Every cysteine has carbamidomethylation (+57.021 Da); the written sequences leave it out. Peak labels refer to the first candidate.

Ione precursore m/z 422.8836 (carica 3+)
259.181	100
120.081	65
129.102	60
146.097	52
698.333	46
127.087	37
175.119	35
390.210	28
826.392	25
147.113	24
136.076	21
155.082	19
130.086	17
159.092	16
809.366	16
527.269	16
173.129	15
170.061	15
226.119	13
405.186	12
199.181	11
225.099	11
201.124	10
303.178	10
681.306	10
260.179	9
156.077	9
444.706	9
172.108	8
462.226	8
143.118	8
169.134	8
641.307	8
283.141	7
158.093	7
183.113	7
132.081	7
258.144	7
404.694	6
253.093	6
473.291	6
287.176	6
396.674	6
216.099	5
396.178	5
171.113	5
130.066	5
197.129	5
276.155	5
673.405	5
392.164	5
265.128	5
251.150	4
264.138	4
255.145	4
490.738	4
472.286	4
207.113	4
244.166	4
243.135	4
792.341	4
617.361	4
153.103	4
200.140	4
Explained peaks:
120.081  immonium F
127.087  int(GP-CO)
143.118  int(IG-CO)
146.097  a1
155.082  int(GP)
158.093  y1-NH3
171.113  int(IG)
175.119  y1
216.099  int(SQ)
225.099  int(HS)
226.119  int(PQ)
259.181  a2
264.138  y4(2+)
283.141  int(GPQ)
287.176  b2
303.178  y2
390.210  y3
404.694  y7-H2O(2+)
405.186  y7-NH3(2+)
462.226  y8(2+)
490.738  y9(2+)
527.269  y4
641.307  y5
681.306  y6-NH3
698.333  y6
809.366  y7-NH3
826.392  y7
Likeliest peptide: [Delta:H(2)C(2)]-FIGPQGNHSQR
Est. probability: 85%
Modified residues: an acetaldehyde adduct on the N-terminus
Theoretical neutral mass: 1265.6265 Da
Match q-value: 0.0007
Protein: Oligopeptide/dipeptide ABC transporter, periplasmic peptide-binding protein, putative (TDE_0985, Q73P15)
Measured neutral mass: 1265.629 Da

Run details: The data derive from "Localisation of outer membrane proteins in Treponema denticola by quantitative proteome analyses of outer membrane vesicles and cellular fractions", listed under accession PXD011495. Sample species: Treponema denticola ATCC 35405. Label-free proteomics of Treponema denticola outer membrane vesicles and cellular fractions to localise outer membrane proteins and lipoproteins. Whole cell samples are compared with other fractions across replicates. Recorded for this sample: strain: ATCC 35405. Digestion enzyme: trypsin. Fragmentation was carried out by HCD, with Q Exactive as the instrument.